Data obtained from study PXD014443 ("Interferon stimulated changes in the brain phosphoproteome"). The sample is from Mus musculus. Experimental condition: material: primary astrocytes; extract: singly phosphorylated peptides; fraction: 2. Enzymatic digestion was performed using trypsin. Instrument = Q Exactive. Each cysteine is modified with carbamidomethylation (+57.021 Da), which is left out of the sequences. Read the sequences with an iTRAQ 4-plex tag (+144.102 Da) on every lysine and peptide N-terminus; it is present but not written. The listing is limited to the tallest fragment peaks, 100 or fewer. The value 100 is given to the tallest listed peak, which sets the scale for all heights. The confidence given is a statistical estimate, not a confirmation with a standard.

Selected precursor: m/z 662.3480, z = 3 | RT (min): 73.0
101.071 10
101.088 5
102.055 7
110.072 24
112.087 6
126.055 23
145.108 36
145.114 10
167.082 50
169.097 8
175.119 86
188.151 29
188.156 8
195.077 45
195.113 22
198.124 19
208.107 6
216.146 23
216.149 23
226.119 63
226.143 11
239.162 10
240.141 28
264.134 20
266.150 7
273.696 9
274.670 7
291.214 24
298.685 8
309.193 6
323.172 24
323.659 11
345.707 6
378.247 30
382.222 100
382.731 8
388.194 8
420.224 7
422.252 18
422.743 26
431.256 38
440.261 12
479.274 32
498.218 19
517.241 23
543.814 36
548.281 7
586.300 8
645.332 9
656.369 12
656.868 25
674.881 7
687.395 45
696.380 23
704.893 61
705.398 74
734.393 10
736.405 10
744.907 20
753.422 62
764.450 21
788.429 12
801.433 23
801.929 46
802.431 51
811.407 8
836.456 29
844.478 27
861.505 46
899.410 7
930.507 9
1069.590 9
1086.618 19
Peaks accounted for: 175.12 -> y1 +R, 298.69 -> y5++, 764.45 -> y7 +PA, 382.73 -> y7++, 861.51 -> y8 +P, 431.26 -> y8++, 1086.62 -> y10 +PQ, 543.81 -> y10++, 656.37 -> y12++ +PQ, 704.89 -> y13++ +P, 753.42 -> y14++ +P, 216.15 -> b1 +A, 899.41 -> b7, 844.48 -> y8-NH3, 422.74 -> y8-NH3++, 1069.59 -> y10-NH3, 696.38 -> y13-NH3++, 744.91 -> y14-NH3++, 836.46 -> y16-H3PO4++, 382.22 -> b3-H3PO4, 479.27 -> b4-H3PO4, 801.43 -> b7-H3PO4, 188.15 -> a1, 169.10 -> int(PA), 195.11 -> int(PP), 198.12 -> int(PQ-CO), 226.12 -> int(PQ), 266.15 -> int(PPA), 323.17 -> int(PPQ), 420.22 -> int(PPPQ), 422.25 -> int(PPAR), 548.28 -> int(PPQPQ), 645.33 -> int(PPPQPQ), 101.07 -> imm. Q, 112.09 -> imm. R-NH3, 145.11 -> intact tag, 705.40 -> y13++ iso1
Candidate: APS[Phospho]PPPQPQPPAPPARR
Certainty: confident, 99%
Runners-up: none
Molecular formula: C83[13C]3H138N26[15N]O25P
Monoisotopic mass: 1984.0166 Da
Precursor error: +2.8 ppm
Intensity explained: 62%
Cleavages seen: 9 of 16
Measured neutral mass: 1984.022 Da